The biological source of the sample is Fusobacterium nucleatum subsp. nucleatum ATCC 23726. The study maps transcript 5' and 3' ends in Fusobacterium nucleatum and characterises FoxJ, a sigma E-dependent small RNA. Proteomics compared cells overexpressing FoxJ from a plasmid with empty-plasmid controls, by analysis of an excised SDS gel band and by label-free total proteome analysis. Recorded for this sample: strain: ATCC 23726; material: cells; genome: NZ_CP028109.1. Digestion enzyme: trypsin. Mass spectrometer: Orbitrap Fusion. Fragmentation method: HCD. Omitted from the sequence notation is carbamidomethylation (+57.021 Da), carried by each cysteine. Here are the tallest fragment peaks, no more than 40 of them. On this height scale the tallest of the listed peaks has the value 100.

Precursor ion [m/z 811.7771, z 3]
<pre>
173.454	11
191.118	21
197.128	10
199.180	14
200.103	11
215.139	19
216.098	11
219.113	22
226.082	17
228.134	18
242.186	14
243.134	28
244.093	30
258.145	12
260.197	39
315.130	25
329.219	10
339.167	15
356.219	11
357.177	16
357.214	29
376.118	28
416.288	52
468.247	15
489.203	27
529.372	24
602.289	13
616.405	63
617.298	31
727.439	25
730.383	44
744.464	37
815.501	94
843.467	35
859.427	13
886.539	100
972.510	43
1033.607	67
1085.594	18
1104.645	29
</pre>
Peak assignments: 260.197 [y(2)], 416.288 [y(4)], 529.372 [y(5)], 616.405 [y(6)], 744.464 [y(7)], 815.501 [y(8)], 886.539 [y(9)], 1033.607 [y(10)], 1104.645 [y(11)], 242.186 [b(2)], 357.214 [b(3)], 617.298 [b(5)], 730.383 [b(6)], 843.467 [b(7)], 972.510 [b(8)], 1085.594 [b(9)], 727.439 [y(7)-NH3], 357.177 [b(6)-NH3++], 329.219 [a(3)], 191.118 [int(AF-CO)], 200.103 [int(AQ)], 215.139 [int(EL-CO)], 216.098 [int(QS)], 219.113 [int(AF)], 226.082 [int(NE-H2O)], 228.134 [int(LN)], 243.134 [int(EL)], 244.093 [int(NE)], 258.145 [int(SLG)], 315.130 [int(NEA)], 356.219 [int(ELI)], 376.118 [int(DME)], 489.203 [int(DMEL)]
Matches:
#1 LKDMELIELNEAFAAQSLGVIK via the M+1 peak [strong, 90%]
Monoisotopic mass: 2431.3032 Da
Intensity explained: 92%
Observed mass: 2432.309 Da (M+1 peak)
Order not shown by the fragments: L1-K2, M4-E5, N10-E11, G19-V20, I21-K22